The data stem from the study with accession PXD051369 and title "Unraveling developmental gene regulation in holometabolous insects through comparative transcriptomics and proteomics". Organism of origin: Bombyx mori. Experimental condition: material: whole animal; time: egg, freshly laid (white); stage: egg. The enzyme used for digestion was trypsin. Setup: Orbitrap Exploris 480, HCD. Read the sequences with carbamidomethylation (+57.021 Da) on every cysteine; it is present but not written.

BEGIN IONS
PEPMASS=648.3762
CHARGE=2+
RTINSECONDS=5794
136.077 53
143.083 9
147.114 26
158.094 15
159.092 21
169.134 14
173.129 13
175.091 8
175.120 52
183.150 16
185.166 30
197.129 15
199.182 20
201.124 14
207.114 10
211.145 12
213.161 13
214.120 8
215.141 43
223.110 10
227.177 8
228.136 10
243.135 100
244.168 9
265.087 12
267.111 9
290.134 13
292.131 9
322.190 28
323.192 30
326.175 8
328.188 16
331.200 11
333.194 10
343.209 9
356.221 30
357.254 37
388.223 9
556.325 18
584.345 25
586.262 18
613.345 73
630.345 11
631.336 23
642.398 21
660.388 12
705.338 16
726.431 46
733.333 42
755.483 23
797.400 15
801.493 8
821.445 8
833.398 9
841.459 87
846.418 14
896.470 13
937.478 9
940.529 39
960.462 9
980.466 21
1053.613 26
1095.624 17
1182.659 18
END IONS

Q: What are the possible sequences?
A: LELVDIGGPINR (firm, 99%)

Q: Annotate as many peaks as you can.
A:
b2	243.135
y8	841.459
y6	613.345
y1	175.120
y7	726.431
a2	215.141
y9	940.529
b3	356.221
y10	1053.613
y5	556.325
y11	1182.659
int(LVD)	328.188
y1-NH3	158.094
int(IGG)	228.136